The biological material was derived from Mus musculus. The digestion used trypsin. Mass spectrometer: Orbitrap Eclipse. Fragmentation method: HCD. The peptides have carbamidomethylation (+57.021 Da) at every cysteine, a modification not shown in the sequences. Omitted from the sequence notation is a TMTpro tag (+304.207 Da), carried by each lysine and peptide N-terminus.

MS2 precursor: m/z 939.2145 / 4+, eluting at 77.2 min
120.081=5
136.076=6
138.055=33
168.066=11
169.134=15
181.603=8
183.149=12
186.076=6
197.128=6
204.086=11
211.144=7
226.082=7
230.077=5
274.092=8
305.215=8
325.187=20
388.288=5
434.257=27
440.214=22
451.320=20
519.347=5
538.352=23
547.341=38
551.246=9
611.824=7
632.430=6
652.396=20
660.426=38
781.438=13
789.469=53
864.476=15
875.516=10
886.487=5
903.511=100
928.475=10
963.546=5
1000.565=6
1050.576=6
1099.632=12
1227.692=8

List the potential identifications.
ELLENPVQPINDMSYFGCLDSVM[+15.9949]ENSK
Est. probability: 95%

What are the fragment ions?
451.320  y1
538.352  y2
652.396  y3
781.438  y4
928.475  y5
434.257  b1
547.341  b2
660.426  b3
789.469  b4
903.511  b5
1000.565  b6
1099.632  b7
1227.692  b8
864.476  y5-CH4SO
963.546  y6-CH4SO
1050.576  y7-CH4SO
886.487  b5-NH3
519.347  a2
632.430  a3
875.516  a5
169.134  int(PV-CO)
183.149  int(PI-CO)
197.128  int(PV)
211.144  int(PI)
230.077  int(ND)
325.187  int(PVQ)
440.214  int(ENPV)
120.081  immonium F
136.076  immonium Y
305.215  intact tag